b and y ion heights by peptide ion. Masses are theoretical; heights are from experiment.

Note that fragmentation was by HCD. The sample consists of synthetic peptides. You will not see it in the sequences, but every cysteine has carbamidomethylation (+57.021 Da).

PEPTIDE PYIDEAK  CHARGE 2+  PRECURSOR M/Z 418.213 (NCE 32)
(147.113, 420) = y1|(218.150, 840) = y2|
(261.123, 590) = b2|(347.193, 310) = y3|
(374.207, 80) = b3|(462.219, 570) = y4|
(489.234, 190) = b4|(575.304, 860) = y5|
(618.277, 50) = b5|(738.367, 1000) = y6

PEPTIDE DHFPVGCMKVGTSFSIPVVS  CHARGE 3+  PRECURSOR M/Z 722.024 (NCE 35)
(106.050, 110) = y1|(205.118, 450) = y2|
(253.093, 880) = b2|(400.162, 1000) = b3|
(401.239, 460) = y4|(407.171, 10) = b7²⁺|
(497.214, 20) = b4|(586.273, 30) = b10²⁺|
(596.283, 140) = b5|(614.784, 10) = b11²⁺|
(653.304, 30) = b6|(665.308, 30) = b12²⁺|
(708.824, 50) = b13²⁺|(782.358, 70) = b14²⁺|
(813.335, 50) = b7|(825.874, 170) = b15²⁺|
(882.416, 80) = b16²⁺|(930.942, 20) = b17²⁺|
(944.375, 60) = b8|(980.476, 10) = b18²⁺|
(1072.470, 20) = b9

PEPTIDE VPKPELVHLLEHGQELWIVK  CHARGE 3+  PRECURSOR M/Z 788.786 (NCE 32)
(147.113, 200) = y1|(197.128, 230) = b2|
(246.181, 200) = y2|(325.223, 200) = b3|
(359.265, 100) = y3|(450.769, 60) = b8²⁺|
(507.311, 40) = b9²⁺|(545.345, 80) = y4|
(555.309, 80) = y9²⁺|(563.853, 10) = b10²⁺|
(628.374, 50) = b11²⁺|(658.429, 40) = y5|
(664.403, 20) = b6|(676.372, 40) = y11²⁺|
(725.414, 20) = b13²⁺|(732.914, 40) = y12²⁺|
(763.471, 50) = b7|(787.471, 40) = y6|
(789.444, 1000) = b14²⁺|(801.444, 100) = y13²⁺|
(850.978, 60) = y14²⁺|(853.965, 70) = b15²⁺|
(907.520, 70) = y15²⁺|(910.507, 160) = b16²⁺|
(915.530, 40) = y7|(972.041, 20) = y16²⁺|
(972.551, 190) = y8|(1003.547, 130) = b17²⁺|
(1020.568, 830) = y17²⁺|(1060.089, 70) = b18²⁺|
(1084.615, 110) = y18²⁺|(1109.610, 120) = y9|
(1133.141, 40) = y19²⁺|(1238.653, 70) = y10|
(1255.741, 40) = b11|(1351.737, 70) = y11|
(1464.821, 20) = y12

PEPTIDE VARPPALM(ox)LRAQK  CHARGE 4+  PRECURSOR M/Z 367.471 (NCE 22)
(147.113, 20) = y1|(381.718, 10) = y6²⁺|
(432.924, 110) = y11³⁺|(438.260, 30) = y7²⁺|
(456.603, 1000) = y12³⁺|(473.779, 20) = y8²⁺|
(522.305, 20) = y9²⁺|(570.832, 30) = y10²⁺

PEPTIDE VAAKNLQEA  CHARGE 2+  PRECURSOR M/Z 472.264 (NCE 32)
(171.113, 1000) = b2|(219.098, 103) = y2|
(242.150, 147) = b3|(347.156, 59) = y3|
(484.288, 235) = b5|(597.372, 323) = b6|
(702.378, 191) = y6|(725.430, 235) = b7|
(773.415, 588) = y7|(844.452, 441) = y8

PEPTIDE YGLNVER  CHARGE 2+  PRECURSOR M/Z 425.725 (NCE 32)
(175.119, 310) = y1|(221.092, 190) = b2|
(304.162, 100) = y2|(334.176, 30) = b3|
(403.230, 140) = y3|(517.273, 480) = y4|
(630.357, 310) = y5|(687.378, 1000) = y6

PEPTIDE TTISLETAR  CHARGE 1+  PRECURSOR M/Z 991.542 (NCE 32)
(175.119, 1000) = y1|(203.103, 180) = b2|
(246.156, 240) = y2|(316.187, 110) = b3|
(347.204, 930) = y3|(403.219, 400) = b4|
(476.246, 140) = y4|(589.330, 130) = y5|
(645.345, 140) = b6|(676.362, 170) = y6|
(746.393, 100) = b7|(789.446, 120) = y7|
(890.494, 120) = y8

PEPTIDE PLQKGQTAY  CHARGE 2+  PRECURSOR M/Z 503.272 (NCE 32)
(182.081, 1000) = y1|(211.144, 530) = b2|
(253.118, 320) = y2|(326.692, 40) = b6²⁺|
(339.203, 430) = b3|(354.166, 60) = y3|
(377.216, 160) = b7²⁺|(412.735, 170) = b8²⁺|
(454.745, 30) = y8²⁺|(467.298, 120) = b4|
(524.319, 70) = b5|(652.378, 270) = b6|
(667.341, 270) = y6|(753.425, 150) = b7|
(795.400, 460) = y7|(824.462, 270) = b8|
(908.484, 350) = y8

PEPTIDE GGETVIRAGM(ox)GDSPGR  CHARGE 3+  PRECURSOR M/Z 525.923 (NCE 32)
(115.050, 160) = b2|(165.100, 10) = y3²⁺|
(175.119, 30) = y1|(244.093, 120) = b3|
(329.193, 80) = y3|(345.140, 80) = b4|
(368.158, 10) = y7²⁺|(416.225, 350) = y4|
(444.209, 30) = b5|(510.238, 240) = y10²⁺|
(531.252, 30) = y5|(566.780, 1000) = y11²⁺|
(588.274, 110) = y6|(616.314, 550) = y12²⁺|
(666.838, 600) = y13²⁺|(731.359, 50) = y14²⁺|
(792.331, 10) = y8|(863.368, 20) = y9

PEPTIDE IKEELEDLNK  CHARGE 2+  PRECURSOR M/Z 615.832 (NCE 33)
(147.113, 140) = y1|(242.186, 250) = b2|
(261.156, 270) = y2|(371.229, 160) = b3|
(374.240, 230) = y3|(489.267, 180) = y4|
(500.271, 60) = b4|(559.290, 800) = y9²⁺|
(613.356, 30) = b5|(618.309, 180) = y5|
(731.393, 220) = y6|(742.398, 40) = b6|
(857.425, 120) = b7|(860.436, 290) = y7|
(970.509, 40) = b8|(989.479, 1000) = y8|
(1084.552, 20) = b9|(1117.573, 90) = y9